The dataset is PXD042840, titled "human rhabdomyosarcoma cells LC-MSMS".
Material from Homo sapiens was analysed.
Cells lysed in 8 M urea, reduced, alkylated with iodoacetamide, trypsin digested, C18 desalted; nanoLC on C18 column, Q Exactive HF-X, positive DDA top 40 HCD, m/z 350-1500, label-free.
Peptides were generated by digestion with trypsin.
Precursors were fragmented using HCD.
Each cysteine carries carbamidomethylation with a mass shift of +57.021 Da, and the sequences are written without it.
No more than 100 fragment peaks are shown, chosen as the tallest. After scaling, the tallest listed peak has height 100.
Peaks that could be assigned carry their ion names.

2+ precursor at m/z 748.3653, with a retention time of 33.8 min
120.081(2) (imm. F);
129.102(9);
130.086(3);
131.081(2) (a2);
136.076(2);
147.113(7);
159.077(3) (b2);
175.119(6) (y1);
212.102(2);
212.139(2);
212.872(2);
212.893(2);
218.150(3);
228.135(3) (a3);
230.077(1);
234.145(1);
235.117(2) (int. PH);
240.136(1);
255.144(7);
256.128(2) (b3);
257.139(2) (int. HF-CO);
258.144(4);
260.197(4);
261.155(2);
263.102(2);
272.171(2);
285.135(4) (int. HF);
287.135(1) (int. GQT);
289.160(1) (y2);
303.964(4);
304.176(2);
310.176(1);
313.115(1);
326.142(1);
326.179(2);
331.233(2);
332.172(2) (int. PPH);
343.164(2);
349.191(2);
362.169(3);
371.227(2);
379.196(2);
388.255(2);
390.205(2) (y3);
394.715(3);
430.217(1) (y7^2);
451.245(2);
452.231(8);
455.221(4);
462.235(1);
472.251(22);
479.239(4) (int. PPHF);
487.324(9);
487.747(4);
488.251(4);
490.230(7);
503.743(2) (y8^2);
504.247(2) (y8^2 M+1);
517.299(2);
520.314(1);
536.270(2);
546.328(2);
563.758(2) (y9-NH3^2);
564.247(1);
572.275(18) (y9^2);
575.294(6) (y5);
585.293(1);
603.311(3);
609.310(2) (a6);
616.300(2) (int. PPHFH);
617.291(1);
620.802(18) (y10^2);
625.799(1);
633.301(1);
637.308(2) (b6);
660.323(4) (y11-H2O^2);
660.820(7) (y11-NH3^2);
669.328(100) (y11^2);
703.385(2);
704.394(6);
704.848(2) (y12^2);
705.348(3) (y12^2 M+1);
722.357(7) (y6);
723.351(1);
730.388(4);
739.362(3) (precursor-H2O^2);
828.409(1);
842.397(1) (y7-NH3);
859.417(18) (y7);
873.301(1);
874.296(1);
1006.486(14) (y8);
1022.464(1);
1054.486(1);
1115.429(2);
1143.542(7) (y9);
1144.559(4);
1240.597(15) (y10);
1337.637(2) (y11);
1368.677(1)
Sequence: SAPPHFHFGQTNR
Match confidence: secure
Formula: C67H94N22O18
Theoretical neutral mass: 1494.7116 Da
Error: +2.9 ppm
Bond coverage: 11 of 12
Protein: Elongation factor 1-gamma (EEF1G, P26641)
Residues: 33-45
Protein's organism: Homo sapiens
Measured neutral mass: 1494.716 Da
Termini: one end was not made by the enzyme